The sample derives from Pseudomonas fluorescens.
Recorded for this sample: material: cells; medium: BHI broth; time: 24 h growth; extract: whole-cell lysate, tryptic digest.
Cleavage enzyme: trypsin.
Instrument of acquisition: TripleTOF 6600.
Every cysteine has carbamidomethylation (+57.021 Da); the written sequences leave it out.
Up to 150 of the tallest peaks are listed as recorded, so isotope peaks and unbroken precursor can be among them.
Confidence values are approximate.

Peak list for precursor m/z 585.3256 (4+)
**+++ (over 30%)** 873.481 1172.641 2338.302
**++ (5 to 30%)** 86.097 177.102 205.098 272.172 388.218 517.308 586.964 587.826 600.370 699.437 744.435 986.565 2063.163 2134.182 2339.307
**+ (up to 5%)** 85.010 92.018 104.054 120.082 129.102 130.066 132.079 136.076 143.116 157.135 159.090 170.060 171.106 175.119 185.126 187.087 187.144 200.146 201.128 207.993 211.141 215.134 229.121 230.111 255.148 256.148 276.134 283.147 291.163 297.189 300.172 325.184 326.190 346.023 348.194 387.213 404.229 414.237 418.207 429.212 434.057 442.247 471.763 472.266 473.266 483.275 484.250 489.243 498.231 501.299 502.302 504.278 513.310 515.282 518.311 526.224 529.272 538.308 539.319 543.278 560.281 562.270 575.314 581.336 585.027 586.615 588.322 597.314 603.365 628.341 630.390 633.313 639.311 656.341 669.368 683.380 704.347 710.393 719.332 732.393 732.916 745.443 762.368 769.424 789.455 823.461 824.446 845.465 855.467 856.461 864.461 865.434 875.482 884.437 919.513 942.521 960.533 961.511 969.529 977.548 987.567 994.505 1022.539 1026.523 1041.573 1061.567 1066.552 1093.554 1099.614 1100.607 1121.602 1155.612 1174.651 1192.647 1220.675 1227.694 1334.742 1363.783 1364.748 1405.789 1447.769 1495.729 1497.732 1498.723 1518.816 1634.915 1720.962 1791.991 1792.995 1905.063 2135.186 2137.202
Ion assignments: {"291.16": "y3 +SGK", "388.22": "y4 +P", "501.30": "y5 +L", "600.37": "y6 +V", "699.44": "y7 +V", "1227.69": "y12", "1364.75": "y13 +H", "1720.96": "y17", "1791.99": "y18 +A", "1905.06": "y19 +L", "2063.16": "y21 +GT", "2134.18": "y22 +A", "205.10": "b2 +GF", "276.13": "b3 +A", "762.37": "b9", "683.38": "b21^3", "129.10": "y1-H2O", "187.09": "b2-H2O", "529.27": "b6-H2O", "177.10": "a2", "230.11": "internal-AGT", "86.10": "L/I immonium", "120.08": "F immonium", "502.30": "y5 isotope", "1793.00": "y18 isotope", "2135.19": "y22 isotope"}
Best match: GFAGTLASGIVHKGDEVVVLPSGK
Assignment confidence: tentative, 45%
Runners-up: GFAGTLASGVVHKGDEIVVLPSGK (tentative, 45%)
Precursor neutral mass: 2337.273 Da